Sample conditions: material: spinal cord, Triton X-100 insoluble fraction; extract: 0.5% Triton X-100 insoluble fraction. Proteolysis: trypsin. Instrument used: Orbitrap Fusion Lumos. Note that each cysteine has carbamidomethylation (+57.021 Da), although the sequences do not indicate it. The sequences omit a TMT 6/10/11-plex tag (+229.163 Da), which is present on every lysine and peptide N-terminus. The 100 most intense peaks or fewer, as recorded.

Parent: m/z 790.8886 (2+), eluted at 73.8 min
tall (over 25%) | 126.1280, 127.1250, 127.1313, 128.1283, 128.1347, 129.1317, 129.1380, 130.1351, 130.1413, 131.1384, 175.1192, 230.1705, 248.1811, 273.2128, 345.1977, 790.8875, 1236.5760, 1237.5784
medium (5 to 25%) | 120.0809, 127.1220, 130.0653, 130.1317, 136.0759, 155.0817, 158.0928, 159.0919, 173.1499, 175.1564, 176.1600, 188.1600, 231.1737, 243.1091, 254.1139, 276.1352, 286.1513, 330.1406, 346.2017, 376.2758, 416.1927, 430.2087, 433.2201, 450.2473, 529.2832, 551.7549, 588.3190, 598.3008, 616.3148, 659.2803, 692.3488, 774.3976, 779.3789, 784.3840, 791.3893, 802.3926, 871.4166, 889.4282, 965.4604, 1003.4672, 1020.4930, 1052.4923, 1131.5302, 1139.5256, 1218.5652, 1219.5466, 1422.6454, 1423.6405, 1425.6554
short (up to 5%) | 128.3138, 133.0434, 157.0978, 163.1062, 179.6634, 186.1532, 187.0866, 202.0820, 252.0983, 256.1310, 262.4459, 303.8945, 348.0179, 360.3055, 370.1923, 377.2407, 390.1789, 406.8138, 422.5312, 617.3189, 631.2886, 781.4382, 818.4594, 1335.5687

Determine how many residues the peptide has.
Residue count: 11.

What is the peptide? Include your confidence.
DPSSWSNQFQR
Confidence: 99%

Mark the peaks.
120.0809: imm F
126.1280: tag reporter
127.1220: tag reporter
127.1250: tag reporter
127.1313: tag reporter
128.1283: tag reporter
128.1347: tag reporter
129.1317: tag reporter
129.1380: tag reporter
130.1317: tag reporter
130.1351: tag reporter
130.1413: tag reporter
131.1384: tag reporter
158.0928: y1-NH3
159.0919: imm W
175.1192: y1
202.0820: int(SN)
230.1705: whole tag
231.1737: whole tag M+1
243.1091: int(NQ)
276.1352: int(QF)
286.1513: y2-NH3
330.1406: int(SNQ)
345.1977: b1
346.2017: b1 M+1
390.1789: int(NQF)
433.2201: y3-NH3
450.2473: y3
529.2832: b3
588.3190: a4
598.3008: b4-H2O
616.3148: b4
617.3189: b4 M+1
659.2803: int(PSSWSN)
692.3488: y5
774.3976: a5
779.3789: y6
784.3840: b5-H2O
790.8875: precursor²⁺
791.3893: precursor²⁺ M+1
802.3926: b5
871.4166: b6-H2O
889.4282: b6
965.4604: y7
1003.4672: b7
1052.4923: y8
1131.5302: b8
1139.5256: y9
1218.5652: y10-H2O
1219.5466: y10-NH3
1236.5760: y10
1237.5784: y10 M+1

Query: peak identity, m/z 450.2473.
m/z: 450.2473 | Ion: y3 | Description: the last 3 residues (FQR), charge 1+